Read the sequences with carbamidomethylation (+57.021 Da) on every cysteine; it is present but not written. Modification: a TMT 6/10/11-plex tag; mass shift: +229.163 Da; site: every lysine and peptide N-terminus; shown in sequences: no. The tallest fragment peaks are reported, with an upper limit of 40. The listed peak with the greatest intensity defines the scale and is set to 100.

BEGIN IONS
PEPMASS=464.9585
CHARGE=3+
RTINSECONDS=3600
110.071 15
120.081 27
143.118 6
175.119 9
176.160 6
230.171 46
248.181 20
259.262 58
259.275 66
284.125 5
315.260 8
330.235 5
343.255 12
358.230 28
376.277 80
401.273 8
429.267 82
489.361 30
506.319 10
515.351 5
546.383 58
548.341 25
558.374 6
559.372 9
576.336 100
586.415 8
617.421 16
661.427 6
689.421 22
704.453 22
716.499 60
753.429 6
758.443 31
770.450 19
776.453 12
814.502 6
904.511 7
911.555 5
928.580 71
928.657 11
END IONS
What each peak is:
120.081	immonium F
230.171	whole tag
330.235	a1
358.230	b1
376.277	y1
401.273	a2
429.267	b2
489.361	y2
546.383	y3
548.341	a3
576.336	b3
617.421	y4
661.427	a4
689.421	b4
704.453	y5
758.443	b5-18
776.453	b5
904.511	b7
Peptide: QAFISAGLK [99%]
Calculated monoisotopic mass: 1391.8542 Da | Precursor error: -0.4 ppm | Matched intensity: 59% | Backbone bonds with an ion: 8 of 8 | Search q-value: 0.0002 | Source protein: Diaminopimelate decarboxylase (lysA, P23630) | Location: 50-58 | Organism: Bacillus subtilis | Precursor neutral mass: 1391.854 Da | Residues the ladder does not order: none

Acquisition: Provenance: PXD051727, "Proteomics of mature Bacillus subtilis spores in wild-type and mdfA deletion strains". Derived from Bacillus subtilis PY79. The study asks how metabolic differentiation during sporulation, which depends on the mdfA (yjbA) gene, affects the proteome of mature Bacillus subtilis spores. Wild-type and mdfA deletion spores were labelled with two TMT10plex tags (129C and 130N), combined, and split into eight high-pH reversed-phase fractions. The sample: strain: PY79; material: mature spores; extract: high pH reversed-phase peptide fraction; fraction: 7. Protein digestion was performed with trypsin. Data acquired on Orbitrap Fusion.